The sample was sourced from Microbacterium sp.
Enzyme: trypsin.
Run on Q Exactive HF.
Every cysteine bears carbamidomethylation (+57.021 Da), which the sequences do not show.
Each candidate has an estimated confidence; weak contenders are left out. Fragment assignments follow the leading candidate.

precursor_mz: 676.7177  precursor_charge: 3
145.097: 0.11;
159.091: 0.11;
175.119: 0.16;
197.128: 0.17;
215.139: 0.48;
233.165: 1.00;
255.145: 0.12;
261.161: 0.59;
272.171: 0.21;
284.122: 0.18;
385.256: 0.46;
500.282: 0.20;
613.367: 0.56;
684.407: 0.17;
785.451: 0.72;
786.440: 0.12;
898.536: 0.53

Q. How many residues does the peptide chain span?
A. Residue count: 19.

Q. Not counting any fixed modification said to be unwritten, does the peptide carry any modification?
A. No.

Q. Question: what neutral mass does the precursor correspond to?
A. 2027.131 Da, i.e. (m/z − 1.00728) × 3.

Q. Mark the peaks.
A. 175.119 is y1 +R; 272.171 is y2 +P; 385.256 is y3 +L; 500.282 is y4 +D; 613.367 is y5 +L; 684.407 is y6 +A; 785.451 is y7 +T; 898.536 is y8 +L; 261.161 is b2 +FI; 255.145 is y2-NH3; 233.165 is a2; 197.128 is internal IT-H2O; 215.139 is internal IT; 284.122 is internal PDA

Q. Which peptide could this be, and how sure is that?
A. {"FITPDAVATTILTALDLPR": 0.99}

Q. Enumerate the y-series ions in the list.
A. y1, y2, y3, y4, y5, y6, y7 and y8.

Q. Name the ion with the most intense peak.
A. m/z 233.165: a2, the first 2 residues (FI), charge 1+, minus CO.